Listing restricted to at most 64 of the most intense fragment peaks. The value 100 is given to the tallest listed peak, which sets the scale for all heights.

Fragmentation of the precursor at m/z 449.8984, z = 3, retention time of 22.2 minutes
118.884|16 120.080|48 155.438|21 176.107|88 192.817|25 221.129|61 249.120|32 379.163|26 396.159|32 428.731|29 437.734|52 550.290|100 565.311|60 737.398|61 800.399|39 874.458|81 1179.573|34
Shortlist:
* FTPQHTASFVGR - high
Error: +0.2 ppm
Share of listed intensity explained: 65%
Bond coverage: 4 of 11
Precursor neutral mass: 1346.673 Da
Order not shown by the fragments: F1-T2, P3-Q4, T6-A7, S8-R12
Peak identities: 120.080 (F immonium), 221.129 (a2+), 249.120 (b2+), 428.731 (y8-H2O++), 437.734 (y8++), 550.290 (y10++), 565.311 (y5+), 737.398 (y7+), 874.458 (y8+)

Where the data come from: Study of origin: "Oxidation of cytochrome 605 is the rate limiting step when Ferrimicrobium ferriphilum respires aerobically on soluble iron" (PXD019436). Organism: Ferrimicrobium acidiphilum DSM 19497. The sample: strain: DSM 19497; material: cells. The proteins had been digested by trypsin. The fragmentation method was HCD, and the measurements were made on Orbitrap Fusion.